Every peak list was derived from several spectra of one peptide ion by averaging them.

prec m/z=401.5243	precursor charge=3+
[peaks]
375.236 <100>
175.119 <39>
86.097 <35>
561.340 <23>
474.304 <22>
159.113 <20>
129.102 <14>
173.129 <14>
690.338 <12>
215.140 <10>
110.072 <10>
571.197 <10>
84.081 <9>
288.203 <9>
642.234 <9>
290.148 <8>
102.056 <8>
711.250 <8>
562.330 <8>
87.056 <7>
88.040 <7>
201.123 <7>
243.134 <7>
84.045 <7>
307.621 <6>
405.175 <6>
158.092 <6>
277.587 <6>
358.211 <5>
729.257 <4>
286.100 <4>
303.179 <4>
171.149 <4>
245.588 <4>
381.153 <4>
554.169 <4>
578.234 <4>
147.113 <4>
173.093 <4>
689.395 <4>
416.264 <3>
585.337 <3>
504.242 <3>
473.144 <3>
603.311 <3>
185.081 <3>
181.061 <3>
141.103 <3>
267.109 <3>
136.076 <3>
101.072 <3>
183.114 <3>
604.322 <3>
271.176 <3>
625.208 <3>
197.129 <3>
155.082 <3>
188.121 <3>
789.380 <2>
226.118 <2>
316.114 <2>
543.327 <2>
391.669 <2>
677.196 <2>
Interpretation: NM[Oxidation]HDGASVSLR [85%] or NMH[Oxidation]DGASVSLR [10%]
Same sequence; the site is what is uncertain.
Mods: oxidation on M2
Calculated monoisotopic mass: 1201.5510 Da
Share of listed intensity explained: 65%
Cleavages seen: 7 of 10
Fragment ions under the best match: y1 (175.12), y2 (288.20), y3 (375.24), y3²⁺ (188.12), y4 (474.30), y5 (561.34), y7 (689.40), b5 (571.20), b5²⁺ (286.10), b6 (642.23), b7 (729.26), y1-NH3 (158.09), y2-NH3 (271.18), y3-NH3 (358.21), y5-H2O (543.33), b5-NH3 (554.17), b5-NH3²⁺ (277.59), b6-CH4SO (578.23), b6-NH3 (625.21), b7-H2O (711.25), a1 (87.06), int SL-CO (173.13), int SL-H2O (183.11), int SL (201.12), int HDGA (381.15), L/I immonium (86.10), D immonium (88.04), H immonium (110.07)

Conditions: Taxon: Escherichia coli. Fragmentation | HCD.